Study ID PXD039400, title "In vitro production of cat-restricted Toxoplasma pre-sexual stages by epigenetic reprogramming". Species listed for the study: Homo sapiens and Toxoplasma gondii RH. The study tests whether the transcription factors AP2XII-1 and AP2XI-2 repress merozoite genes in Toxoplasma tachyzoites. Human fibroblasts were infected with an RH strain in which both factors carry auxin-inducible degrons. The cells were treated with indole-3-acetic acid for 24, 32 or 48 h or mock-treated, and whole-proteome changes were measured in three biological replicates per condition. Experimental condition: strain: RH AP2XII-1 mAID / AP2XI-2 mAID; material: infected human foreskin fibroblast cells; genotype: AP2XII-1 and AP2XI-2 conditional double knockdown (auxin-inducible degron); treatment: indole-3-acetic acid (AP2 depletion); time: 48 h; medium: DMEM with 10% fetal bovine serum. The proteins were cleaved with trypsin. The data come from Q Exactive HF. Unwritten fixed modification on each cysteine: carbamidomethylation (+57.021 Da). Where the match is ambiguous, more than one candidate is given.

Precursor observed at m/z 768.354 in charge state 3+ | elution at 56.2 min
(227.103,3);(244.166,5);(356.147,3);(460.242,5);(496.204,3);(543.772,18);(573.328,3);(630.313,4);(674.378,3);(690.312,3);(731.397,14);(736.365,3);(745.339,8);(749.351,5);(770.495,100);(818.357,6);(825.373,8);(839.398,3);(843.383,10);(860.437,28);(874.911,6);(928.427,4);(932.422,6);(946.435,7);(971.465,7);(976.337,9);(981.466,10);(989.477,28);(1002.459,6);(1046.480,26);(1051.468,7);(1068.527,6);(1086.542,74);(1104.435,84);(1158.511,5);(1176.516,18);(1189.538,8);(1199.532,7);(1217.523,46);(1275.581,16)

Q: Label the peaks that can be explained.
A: 244.166 [y(2)] | 460.242 [y(4)] | 573.328 [y(5)] | 674.378 [y(6)] | 731.397 [y(7)] | 860.437 [y(8)] | 989.477 [y(9)] | 1086.542 [y(10)] | 543.772 [y(10)(2+)] | 630.313 [b(6)] | 745.339 [b(7)] | 1104.435 [b(10)] | 1217.523 [b(11)] | 971.465 [y(9)-H2O] | 1068.527 [y(10)-H2O] | 227.103 [PE internal] | 356.147 [PEE internal]

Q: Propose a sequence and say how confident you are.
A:
- KPSTTDDDEDLPEEGTISEPK (firm, 99%)